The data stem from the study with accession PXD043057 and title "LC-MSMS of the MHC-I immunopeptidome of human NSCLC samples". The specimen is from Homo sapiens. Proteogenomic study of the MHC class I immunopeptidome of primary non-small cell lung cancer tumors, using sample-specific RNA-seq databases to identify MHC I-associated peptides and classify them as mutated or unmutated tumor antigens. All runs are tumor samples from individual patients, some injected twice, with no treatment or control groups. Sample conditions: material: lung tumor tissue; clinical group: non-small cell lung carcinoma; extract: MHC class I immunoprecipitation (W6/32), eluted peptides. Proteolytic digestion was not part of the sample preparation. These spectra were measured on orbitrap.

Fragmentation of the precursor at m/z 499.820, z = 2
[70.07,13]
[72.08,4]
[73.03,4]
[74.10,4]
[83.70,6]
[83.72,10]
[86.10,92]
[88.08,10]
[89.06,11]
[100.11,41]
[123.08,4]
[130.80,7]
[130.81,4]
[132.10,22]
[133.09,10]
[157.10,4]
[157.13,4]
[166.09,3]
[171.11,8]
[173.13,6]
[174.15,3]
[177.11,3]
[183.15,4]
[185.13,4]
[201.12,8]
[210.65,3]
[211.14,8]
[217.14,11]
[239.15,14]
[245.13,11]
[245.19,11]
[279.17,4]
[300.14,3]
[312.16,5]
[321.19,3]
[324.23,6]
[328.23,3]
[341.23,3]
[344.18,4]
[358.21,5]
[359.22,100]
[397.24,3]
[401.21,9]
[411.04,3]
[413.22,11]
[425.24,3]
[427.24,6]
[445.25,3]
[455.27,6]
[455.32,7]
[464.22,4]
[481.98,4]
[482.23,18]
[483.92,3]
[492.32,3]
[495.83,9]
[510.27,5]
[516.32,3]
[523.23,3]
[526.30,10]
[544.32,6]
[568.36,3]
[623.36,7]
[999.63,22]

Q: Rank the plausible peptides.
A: MLLSVPLLL (prob. 99%)

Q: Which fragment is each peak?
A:
132.10	y1+
245.19	y2+
455.32	y4+
245.13	b2+
358.21	b3+
445.25	b4+
544.32	b5+
427.24	b4-H2O+
526.30	b5-H2O+
623.36	b6-H2O+
217.14	a2+
516.32	a5+
324.23	int(PLL)
397.24	int(LSVP)
70.07	immonium P
72.08	immonium V
86.10	immonium L/I

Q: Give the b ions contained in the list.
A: b2, b3, b4 and b5.

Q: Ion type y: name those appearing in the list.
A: y1, y2 and y4.

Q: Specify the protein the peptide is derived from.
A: Calreticulin (CALR, P27797), residues 1 to 9.

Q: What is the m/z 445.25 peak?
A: m/z 445.25 is assigned as b4+, that is, the first 4 residues (MLLS), charge 1+.